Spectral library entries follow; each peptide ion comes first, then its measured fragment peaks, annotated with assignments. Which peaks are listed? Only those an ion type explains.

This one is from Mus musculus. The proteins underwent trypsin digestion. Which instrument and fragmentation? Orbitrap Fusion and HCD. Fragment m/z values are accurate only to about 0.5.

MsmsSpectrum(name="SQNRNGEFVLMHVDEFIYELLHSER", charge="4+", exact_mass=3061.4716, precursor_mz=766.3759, msms=[(120.20, 73, "F immonium"), (136.04, 626, "Y immonium"), (175.15, 186, "y1"), (264.75, 316, "y4^2+"), (321.29, 168, "y5^2+"), (377.96, 178, "y6^2+"), (391.21, 282, "y3"), (392.12, 88, "y3 iso1"), (442.45, 87, "y7^2+"), (467.38, 140, "b8^2+"), (516.87, 243, "b9^2+"), (523.88, 202, "y8^2+"), (528.30, 801, "y4"), (529.29, 243, "y4 iso1"), (596.63, 349, "y14^3+"), (641.38, 508, "y5"), (642.37, 177, "y5 iso1"), (707.62, 205, "b12^2+"), (754.46, 413, "y6"), (776.02, 217, "y12^2+"), (814.60, 226, "b14^2+"), (825.63, 302, "y13^2+"), (879.21, 670, "b15^2+"), (883.48, 383, "y7"), (894.22, 541, "y14^2+"), (933.45, 214, "b8"), (952.73, 999, "b16^2+"), (959.68, 283, "y15^2+"), (1009.31, 961, "b17^2+"), (1032.53, 291, "b9"), (1046.55, 402, "y8"), (1047.51, 265, "y8 iso1"), (1090.75, 325, "b18^2+"), (1145.59, 194, "b10"), (1146.73, 150, "b10 iso1"), (1155.32, 652, "b19^2+"), (1159.60, 85, "y9"), (1211.92, 160, "b20^2+"), (1276.65, 334, "b11"), (1277.67, 203, "b11 iso1")])
Estimated probability: 99%